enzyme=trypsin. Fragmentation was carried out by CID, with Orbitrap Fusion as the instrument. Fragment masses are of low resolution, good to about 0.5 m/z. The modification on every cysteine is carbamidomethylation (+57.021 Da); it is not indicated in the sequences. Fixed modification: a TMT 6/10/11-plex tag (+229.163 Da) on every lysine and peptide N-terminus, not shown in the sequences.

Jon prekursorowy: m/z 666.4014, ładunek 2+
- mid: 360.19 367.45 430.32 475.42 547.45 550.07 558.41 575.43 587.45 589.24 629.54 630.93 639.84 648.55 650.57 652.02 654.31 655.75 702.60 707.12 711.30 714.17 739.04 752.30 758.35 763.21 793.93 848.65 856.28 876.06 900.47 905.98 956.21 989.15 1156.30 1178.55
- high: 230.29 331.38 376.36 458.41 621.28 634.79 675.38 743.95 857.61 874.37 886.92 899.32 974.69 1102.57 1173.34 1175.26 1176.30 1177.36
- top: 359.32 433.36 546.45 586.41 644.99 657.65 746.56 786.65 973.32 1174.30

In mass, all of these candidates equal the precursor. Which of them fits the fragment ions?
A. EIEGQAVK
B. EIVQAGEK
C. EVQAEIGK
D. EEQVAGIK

The answer is C, EVQAEIGK. Matched b and y ions by option: 9 for A, 5 for B, 14 for C and 6 for D.

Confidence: confident
Explained peaks: [(376.36, "y1"), (433.36, "y2"), (546.45, "y3"), (675.38, "y4"), (746.56, "y5"), (874.37, "y6"), (973.32, "y7"), (359.32, "b1"), (458.41, "b2"), (586.41, "b3"), (786.65, "b5"), (899.32, "b6"), (857.61, "y6-17"), (331.38, "a1"), (430.32, "a2"), (558.41, "a3"), (657.65, "prec-18^2"), (360.19, "b1 iso1"), (547.45, "y3 iso1"), (587.45, "b3 iso1"), (900.47, "b6 iso1")]